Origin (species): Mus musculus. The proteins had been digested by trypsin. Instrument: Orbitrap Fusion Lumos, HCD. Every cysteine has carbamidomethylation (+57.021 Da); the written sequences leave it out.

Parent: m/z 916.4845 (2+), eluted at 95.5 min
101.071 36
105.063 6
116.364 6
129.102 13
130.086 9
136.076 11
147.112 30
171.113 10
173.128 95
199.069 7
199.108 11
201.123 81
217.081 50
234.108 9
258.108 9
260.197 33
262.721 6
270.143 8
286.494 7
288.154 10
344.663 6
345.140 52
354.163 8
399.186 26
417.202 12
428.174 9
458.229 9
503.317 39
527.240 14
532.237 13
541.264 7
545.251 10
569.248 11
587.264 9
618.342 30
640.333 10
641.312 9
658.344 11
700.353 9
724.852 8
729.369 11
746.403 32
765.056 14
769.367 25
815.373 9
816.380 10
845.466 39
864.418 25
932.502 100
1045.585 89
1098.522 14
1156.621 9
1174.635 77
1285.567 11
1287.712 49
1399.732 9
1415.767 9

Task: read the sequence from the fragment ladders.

Charge 2+ and m/z 916.4845 put the neutral mass of the precursor at 1830.954 Da.

y series, read from the C-terminus, beginning at water plus a proton (19.018):
y1 147.112: +128.094 = K
y2 260.197: +113.085 = L/I
y 503.317: +243.120 = a gap (could be D + K, or G + W, or R + S, in either order)
y 618.342: +115.025 = D
y 746.403: +128.061 = Q
y 845.466: +99.063 = V
y 932.502: +87.036 = S
y 1045.585: +113.083 = L/I
y 1174.635: +129.050 = E
y 1287.712: +113.077 = L/I
y 1415.767: +128.055 = Q
Subtracting the last y ion from MH+: 416.19 = a stretch of undetermined residues

From the N-terminus, the b series, with one proton (1.007) as its origin:
b2 201.123: +200.116 = a gap (could be L/I + S, or T + V, in either order)
b3 288.154: +87.031 = S
b4 417.202: +129.048 = E
b5 545.251: +128.049 = Q
b6 658.344: +113.093 = L/I

Combined: [200.116 Da]SEQLELSVQD[243.120 Da]LK. These steps give only the mass of each gap. Mass does not tell L from I, so L stands for either.

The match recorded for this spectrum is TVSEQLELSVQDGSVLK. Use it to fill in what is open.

The gap of 200.116 is TV, calculated 200.116.
The gap of 243.120 is GSV, calculated 243.122.
Whole peptide: calculated 1830.957 Da, measured 1830.954.

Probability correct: 99%
Identified fragments: 932.502 y9; 173.128 a2; 1045.585 y10; 201.123 b2; 1174.635 y11; 345.140 internal SEQ; 217.081 internal SE; 1287.712 y12; 845.466 y8; 503.317 y5; 101.071 immonium Q; 260.197 y2; 746.403 y7; 618.342 y6; 147.112 y1; 399.186 b4-H2O; 769.367 b7-H2O; 527.240 b5-H2O; 129.102 y1-H2O; 417.202 b4; 729.369 y7-NH3; 658.344 b6; 640.333 b6-H2O; 545.251 b5; 288.154 b3; 1156.621 y11-H2O; 258.108 internal EQ; 130.086 y1-NH3; 1415.767 y13; 641.312 b6-NH3; 270.143 b3-H2O; 199.069 internal SE-H2O